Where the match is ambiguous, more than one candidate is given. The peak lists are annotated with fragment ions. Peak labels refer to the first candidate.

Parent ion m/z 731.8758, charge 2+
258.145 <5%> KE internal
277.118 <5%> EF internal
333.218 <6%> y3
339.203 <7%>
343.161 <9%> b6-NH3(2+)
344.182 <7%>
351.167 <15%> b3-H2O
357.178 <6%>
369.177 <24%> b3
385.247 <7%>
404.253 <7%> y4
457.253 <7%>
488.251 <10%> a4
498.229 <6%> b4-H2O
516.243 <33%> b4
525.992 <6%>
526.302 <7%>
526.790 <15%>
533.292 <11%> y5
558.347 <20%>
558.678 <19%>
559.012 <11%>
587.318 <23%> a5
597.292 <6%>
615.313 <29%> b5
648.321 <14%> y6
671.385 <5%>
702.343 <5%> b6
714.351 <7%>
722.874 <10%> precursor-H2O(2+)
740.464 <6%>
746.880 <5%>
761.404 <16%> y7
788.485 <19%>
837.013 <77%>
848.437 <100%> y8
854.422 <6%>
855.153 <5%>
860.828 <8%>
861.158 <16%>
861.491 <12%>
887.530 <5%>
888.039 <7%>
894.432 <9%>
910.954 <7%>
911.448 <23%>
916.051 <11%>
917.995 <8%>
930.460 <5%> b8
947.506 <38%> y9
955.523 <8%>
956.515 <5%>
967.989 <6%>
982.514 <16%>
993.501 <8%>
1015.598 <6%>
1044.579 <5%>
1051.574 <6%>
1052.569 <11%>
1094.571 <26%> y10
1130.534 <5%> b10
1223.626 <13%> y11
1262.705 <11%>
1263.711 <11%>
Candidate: (-17.03)-QKEFVSLDEAVSK
Posterior probability: 0.99
PTMs: cyclisation to pyroglutamate on the N-terminus | Theoretical neutral mass: 1461.7351 Da | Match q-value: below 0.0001 | Source protein: Proline--tRNA ligase (proS, Q1CXV1) | Residues: 376-388 | Neutral mass: 1461.737 Da | Order not shown by the fragments: Q1-K2, V11-K13

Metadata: Material from Myxococcus xanthus DK 1622 was analysed. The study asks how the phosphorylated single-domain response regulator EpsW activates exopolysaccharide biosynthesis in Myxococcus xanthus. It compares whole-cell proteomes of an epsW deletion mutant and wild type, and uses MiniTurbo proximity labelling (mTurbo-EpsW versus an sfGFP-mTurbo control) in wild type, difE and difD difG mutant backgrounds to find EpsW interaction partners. Conditions of this sample: strain: DK1622 background; material: cells. The peptides result from digestion with trypsin. Recorded with HCD fragmentation (instrument: Orbitrap Exploris 480).